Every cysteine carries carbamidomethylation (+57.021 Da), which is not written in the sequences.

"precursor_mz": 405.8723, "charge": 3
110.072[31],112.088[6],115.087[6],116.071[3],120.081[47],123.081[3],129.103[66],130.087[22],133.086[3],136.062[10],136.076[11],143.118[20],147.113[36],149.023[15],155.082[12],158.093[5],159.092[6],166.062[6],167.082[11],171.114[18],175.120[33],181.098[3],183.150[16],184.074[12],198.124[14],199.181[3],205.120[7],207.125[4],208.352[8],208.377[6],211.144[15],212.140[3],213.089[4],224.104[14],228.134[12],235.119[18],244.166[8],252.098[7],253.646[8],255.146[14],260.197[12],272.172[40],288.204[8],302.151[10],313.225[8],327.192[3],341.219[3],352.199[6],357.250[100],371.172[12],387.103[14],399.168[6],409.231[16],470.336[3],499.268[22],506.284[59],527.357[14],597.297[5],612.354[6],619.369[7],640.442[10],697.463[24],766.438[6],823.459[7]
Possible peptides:
* KS[+79.9663]PGFLPHPR (confident, 99%)
PTMs: phosphorylation on S2
Molecular formula: C53H83N16O15P
Matched intensity: 36%
Bond coverage: 7 of 9
Observed mass: 1214.595 Da
Specificity: one end was not made by the enzyme
Residues the ladder does not order: K1-P3
Ions assigned:
m/z 110.072: imm(H)
m/z 112.088: imm(R-17)
m/z 120.081: imm(F)
m/z 158.093: y1-17
m/z 175.120: y1
m/z 198.124: b2-98
m/z 205.120: y3^2
m/z 253.646: y4^2
m/z 255.146: y2-17
m/z 272.172: y2
m/z 302.151: int PGF
m/z 352.199: b4-98
m/z 409.231: y3
m/z 499.268: b5-98
m/z 506.284: y4
m/z 612.354: b6-98
m/z 619.369: y5
m/z 766.438: y6
m/z 823.459: y7

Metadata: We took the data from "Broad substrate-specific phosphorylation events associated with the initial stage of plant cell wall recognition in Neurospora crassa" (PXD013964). The biological source of the sample is Neurospora crassa. Peptides were produced with trypsin as the protease. The experiment used Q Exactive as its mass spectrometer.